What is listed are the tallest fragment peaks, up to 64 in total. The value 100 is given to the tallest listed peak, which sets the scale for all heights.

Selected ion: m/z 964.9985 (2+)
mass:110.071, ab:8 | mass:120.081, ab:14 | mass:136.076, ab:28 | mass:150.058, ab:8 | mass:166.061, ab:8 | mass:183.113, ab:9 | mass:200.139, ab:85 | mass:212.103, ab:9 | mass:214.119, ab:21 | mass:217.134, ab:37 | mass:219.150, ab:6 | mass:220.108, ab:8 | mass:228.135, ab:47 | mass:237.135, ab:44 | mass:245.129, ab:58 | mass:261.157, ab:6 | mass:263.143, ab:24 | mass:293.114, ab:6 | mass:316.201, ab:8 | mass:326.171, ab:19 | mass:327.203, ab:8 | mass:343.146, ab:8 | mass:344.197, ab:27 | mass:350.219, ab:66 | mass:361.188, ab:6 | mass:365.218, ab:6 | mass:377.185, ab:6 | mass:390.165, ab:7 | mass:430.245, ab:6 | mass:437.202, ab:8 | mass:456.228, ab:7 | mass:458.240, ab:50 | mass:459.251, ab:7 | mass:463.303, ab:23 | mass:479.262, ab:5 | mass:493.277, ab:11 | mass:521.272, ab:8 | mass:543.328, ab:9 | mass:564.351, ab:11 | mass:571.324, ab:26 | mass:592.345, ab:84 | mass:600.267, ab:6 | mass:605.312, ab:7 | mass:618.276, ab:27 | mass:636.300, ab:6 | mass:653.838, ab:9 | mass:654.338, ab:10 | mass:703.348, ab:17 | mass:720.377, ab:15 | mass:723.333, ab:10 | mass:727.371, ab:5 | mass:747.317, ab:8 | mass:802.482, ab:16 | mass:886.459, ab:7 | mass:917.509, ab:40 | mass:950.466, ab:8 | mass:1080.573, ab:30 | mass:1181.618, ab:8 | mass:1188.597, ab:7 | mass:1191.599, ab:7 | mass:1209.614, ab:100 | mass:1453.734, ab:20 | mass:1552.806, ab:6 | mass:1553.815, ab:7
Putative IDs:
  VHLIEPLDYEPFVNLM (prob. 0.99)
Mods: none | Elemental formula: C91H137N19O25S | Theoretical neutral mass: 1927.9754 Da | Intensity explained: 86% | Bond coverage: 13 of 15 | Species: Dehalobacter restrictus | Observed mass: 1927.982 Da | Termini: one end was not made by the enzyme | Stretches of unproven order: V1-H2, P6-L7
Peak assignments: 150.058 -> y1, 263.143 -> y2, 377.185 -> y3, 720.377 -> y6, 237.135 -> b2, 350.219 -> b3, 463.303 -> b4, 592.345 -> b5, 802.482 -> b7, 917.509 -> b8, 1080.573 -> b9, 1209.614 -> b10, 605.312 -> b10(2+), 653.838 -> b11(2+), 1453.734 -> b12, 727.371 -> b12(2+), 1552.806 -> b13, 458.240 -> y4-H2O, 703.348 -> y6-NH3, 1191.599 -> b10-H2O, 564.351 -> a5, 1181.618 -> a10, 200.139 -> int. NL-CO, 214.119 -> int. VN, 217.134 -> int. PF-CO, 228.135 -> int. NL, 245.129 -> int. PF, 293.114 -> int. YE, 326.171 -> int. PLD, 327.203 -> int. VNL, 344.197 -> int. PFV, 361.188 -> int. FVN, 390.165 -> int. YEP, 493.277 -> int. HLIE, 571.324 -> int. PFVNL, 618.276 -> int. PLDYE, 110.071 -> immonium H, 120.081 -> immonium F, 136.076 -> immonium Y, 654.338 -> b11(2+) M+1, 1553.815 -> b13 M+1

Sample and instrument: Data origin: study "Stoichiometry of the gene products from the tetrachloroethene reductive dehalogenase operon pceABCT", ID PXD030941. The sample comes from Dehalobacter restrictus. Sonication lysis, ultracentrifugation into soluble and membrane fractions, RapiGest, reduction/alkylation, Trypsin/LysC digestion, C18 stage tip; nanoLC C18 150 min gradient on Orbitrap Exploris 480, DDA top10 HCD. The digestion used trypsin. Run on Orbitrap Exploris 480, fragmented with HCD.